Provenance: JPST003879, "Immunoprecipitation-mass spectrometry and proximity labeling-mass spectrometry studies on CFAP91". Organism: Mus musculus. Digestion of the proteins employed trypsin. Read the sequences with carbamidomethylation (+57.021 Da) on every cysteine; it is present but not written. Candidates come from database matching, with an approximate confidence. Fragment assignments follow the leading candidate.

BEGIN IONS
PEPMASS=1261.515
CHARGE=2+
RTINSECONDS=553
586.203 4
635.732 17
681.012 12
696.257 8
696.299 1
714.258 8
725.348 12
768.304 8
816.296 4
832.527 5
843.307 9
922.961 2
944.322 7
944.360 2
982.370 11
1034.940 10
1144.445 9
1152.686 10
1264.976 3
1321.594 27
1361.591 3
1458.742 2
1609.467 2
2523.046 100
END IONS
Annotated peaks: 1321.594 y11; 725.348 y13^2 +AG; 714.258 b5; 843.307 b6 +E; 944.360 b7 +T; 1144.445 b9 +EA; 1361.591 y12-NH3; 696.257 b5-H2O
Possible identities: {"EYYEEETEAGPEDQQGDTYLR": "90%"}
Explained intensity: 28%
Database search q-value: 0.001
Neutral mass: 2521.015 Da